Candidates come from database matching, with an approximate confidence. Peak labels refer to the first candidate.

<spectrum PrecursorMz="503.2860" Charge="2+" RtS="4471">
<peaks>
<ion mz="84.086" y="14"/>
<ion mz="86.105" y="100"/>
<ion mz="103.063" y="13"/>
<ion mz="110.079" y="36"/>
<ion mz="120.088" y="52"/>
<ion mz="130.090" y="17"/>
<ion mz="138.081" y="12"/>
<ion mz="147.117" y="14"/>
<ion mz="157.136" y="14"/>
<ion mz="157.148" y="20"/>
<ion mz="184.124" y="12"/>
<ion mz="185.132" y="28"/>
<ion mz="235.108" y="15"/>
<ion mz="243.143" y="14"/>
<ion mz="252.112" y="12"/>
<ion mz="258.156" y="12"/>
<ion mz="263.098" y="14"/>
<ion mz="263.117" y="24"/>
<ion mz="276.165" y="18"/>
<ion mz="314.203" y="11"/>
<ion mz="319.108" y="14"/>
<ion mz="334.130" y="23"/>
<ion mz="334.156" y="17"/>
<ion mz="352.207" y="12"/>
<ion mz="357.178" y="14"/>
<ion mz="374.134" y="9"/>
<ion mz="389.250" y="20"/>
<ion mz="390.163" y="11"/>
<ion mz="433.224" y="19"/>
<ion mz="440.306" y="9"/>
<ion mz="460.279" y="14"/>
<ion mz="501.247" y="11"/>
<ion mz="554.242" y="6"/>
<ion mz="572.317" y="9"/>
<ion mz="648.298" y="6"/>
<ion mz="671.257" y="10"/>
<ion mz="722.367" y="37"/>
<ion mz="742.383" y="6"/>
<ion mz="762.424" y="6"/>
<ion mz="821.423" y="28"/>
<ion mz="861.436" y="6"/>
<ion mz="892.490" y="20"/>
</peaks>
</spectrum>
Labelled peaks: 147.117 [y1 +K]; 276.165 [y2 +E]; 389.250 [y3 +L]; 460.279 [y4 +A]; 722.367 [y6 +FD]; 821.423 [y7 +V]; 892.490 [y8 +A]; 185.132 [b2 +IA]; 130.090 [y1-NH3]; 258.156 [y2-H2O]; 157.136 [a2]
First choice: IAVFDALEK
P(correct): 0.99
Precursor error: +3.2 ppm
Intensity explained: 29%
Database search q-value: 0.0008
Organism: Helicobacter pylori
Precursor neutral mass: 1004.557 Da

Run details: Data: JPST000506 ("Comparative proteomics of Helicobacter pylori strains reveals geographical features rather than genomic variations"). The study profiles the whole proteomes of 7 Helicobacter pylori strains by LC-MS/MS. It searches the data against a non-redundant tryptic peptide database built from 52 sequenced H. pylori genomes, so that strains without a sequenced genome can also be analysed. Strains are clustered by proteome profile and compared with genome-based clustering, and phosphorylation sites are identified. The proteins had been digested by trypsin.